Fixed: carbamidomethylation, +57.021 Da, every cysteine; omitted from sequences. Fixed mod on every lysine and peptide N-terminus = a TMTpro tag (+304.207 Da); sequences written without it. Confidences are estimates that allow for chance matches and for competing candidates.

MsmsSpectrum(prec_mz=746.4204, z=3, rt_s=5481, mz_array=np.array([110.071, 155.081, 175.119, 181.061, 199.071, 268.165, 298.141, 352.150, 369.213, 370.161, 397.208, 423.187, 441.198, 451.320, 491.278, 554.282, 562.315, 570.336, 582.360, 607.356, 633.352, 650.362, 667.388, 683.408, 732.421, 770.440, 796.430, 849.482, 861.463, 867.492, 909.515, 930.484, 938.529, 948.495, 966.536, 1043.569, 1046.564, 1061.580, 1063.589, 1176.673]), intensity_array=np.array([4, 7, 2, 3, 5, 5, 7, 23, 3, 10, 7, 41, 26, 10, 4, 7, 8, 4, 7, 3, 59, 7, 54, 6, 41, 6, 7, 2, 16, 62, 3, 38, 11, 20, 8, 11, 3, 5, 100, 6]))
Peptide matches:
  ADAAVESLIPGLEPPVAQR [confident, 99%]
Modified residues: only the fixed ones | Elemental formula: C93[13C]7H166N24[15N]2O31 | Theoretical neutral mass: 2236.2388 Da | Precursor mass error: +0.3 ppm | From protein: AP2-associated protein kinase 1 (Aak1, P0C1X8) | Location: 826-844 | Protein's organism: Rattus norvegicus | Observed mass: 2236.239 Da | Order not fixed by the main ion series: A1-D2, P15-Q18
Peak identities: y(1) at 175.119 | y(5) at 570.336 | y(6) at 667.388 | y(7) at 796.430 | y(8) at 909.515 | y(9) at 966.536 | y(10) at 1063.589 | y(11) at 1176.673 | b(2) at 491.278 | b(3) at 562.315 | b(4) at 633.352 | b(5) at 732.421 | b(6) at 861.463 | b(7) at 948.495 | b(8) at 1061.580 | y(6)-NH3 at 650.362 | y(10)-NH3 at 1046.564 | b(7)-H2O at 930.484 | b(8)-H2O at 1043.569 | internal PG at 155.081 | internal IPG at 268.165 | internal PGLE at 397.208

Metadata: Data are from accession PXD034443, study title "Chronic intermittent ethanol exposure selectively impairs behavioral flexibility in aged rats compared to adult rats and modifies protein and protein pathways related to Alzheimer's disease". Organism: Rattus norvegicus. Experimental condition: material: hippocampus; time: young adult (8 weeks old at start); tmt mix: ethanol gavage and water gavage rats; fraction: 23. The proteins had been digested by trypsin. For these measurements the instrument was Q Exactive HF.